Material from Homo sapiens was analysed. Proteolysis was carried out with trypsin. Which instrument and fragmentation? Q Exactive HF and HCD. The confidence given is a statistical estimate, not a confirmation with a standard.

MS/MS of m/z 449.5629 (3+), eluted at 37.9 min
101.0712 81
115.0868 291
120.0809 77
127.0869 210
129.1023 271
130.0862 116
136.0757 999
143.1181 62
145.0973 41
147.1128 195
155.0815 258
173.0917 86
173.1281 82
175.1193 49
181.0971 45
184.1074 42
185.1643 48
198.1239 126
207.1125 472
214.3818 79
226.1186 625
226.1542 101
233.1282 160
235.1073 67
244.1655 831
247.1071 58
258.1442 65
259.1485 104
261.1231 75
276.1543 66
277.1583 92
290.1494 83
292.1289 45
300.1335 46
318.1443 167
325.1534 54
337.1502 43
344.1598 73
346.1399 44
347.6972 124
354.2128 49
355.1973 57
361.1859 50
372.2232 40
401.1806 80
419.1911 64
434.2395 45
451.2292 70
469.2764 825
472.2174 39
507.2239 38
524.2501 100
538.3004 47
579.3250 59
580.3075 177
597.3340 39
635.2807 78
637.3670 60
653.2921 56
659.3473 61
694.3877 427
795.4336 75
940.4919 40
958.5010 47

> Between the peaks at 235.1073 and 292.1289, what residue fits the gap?
A residue mass of 57.0215, that of glycine (G), matches the observed gap of 57.0216.

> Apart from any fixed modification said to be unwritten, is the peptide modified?
No, none.

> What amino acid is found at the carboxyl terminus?
Lysine, written K.

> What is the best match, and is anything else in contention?
* AYGPYTPQPQPK | 0.99

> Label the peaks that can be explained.
immonium Y at 136.0757, y2 at 244.1655, y4 at 469.2764, int(PQ) at 226.1186, a2 at 207.1125, y6 at 694.3877, y1-H2O at 129.1023, int(GP) at 155.0815, int(GP-CO) at 127.0869, y1 at 147.1128, y5-NH3 at 580.3075, int(YGP) at 318.1443, int(PY-CO) at 233.1282, int(PQ-CO) at 198.1239, y6++ at 347.6972, y1-NH3 at 130.0862, y2-H2O at 226.1542, immonium Q at 101.0712, b6-H2O at 635.2807, y7 at 795.4336, int(PY) at 261.1231, int(PQPQ) at 451.2292, b2 at 235.1073, int(GPYT) at 419.1911, y3-NH3 at 355.1973, b6 at 653.2921, y3-H2O at 354.2128, y8 at 958.5010, b3 at 292.1289, y8-H2O at 940.4919, y3 at 372.2232, y5 at 597.3340

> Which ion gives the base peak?
m/z 136.0757 corresponds to immonium Y, i.e. the immonium ion of tyrosine.